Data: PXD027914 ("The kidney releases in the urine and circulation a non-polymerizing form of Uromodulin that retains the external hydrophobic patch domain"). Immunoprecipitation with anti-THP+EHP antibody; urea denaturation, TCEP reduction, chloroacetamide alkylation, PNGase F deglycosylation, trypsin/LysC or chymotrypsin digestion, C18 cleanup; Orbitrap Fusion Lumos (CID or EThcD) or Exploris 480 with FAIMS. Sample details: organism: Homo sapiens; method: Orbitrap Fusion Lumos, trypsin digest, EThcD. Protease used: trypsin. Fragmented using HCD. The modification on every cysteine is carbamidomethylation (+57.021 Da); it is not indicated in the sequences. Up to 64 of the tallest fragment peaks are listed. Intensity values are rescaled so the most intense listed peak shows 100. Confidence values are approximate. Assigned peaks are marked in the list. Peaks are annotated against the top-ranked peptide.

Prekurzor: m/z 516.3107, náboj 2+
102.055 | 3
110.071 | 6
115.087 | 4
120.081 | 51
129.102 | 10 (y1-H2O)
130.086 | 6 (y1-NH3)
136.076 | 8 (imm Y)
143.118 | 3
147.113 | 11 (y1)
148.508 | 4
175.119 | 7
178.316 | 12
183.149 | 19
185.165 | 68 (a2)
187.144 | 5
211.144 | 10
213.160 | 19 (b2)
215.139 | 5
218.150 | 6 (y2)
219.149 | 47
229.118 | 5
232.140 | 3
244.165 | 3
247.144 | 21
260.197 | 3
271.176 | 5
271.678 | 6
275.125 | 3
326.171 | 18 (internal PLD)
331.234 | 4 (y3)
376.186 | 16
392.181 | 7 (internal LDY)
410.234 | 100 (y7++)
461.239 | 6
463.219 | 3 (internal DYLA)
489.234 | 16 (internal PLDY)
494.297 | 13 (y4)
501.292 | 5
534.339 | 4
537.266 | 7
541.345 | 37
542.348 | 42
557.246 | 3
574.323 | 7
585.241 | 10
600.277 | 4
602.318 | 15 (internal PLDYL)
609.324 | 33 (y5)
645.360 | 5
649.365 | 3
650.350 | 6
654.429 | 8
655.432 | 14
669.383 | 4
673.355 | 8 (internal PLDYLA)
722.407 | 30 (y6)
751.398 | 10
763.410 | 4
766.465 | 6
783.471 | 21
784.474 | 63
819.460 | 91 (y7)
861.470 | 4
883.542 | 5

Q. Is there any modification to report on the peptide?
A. No reportable modification.

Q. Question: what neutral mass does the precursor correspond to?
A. Taking the proton mass 1.00728 off the m/z and then multiplying by 2 gives 1030.607 Da.

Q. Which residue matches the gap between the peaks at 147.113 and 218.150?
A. It works out to 71.037, which fits alanine (A) (residue mass 71.037).

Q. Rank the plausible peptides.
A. VLPLDYLAK, very strong, 99%
Probably mixed in: FVELPLVGR, 2+, precursor 515.31. Ions: y1 175.119, y2 232.140, b2 247.144, b3 376.186, y5 541.345, y6 654.429, y7 783.471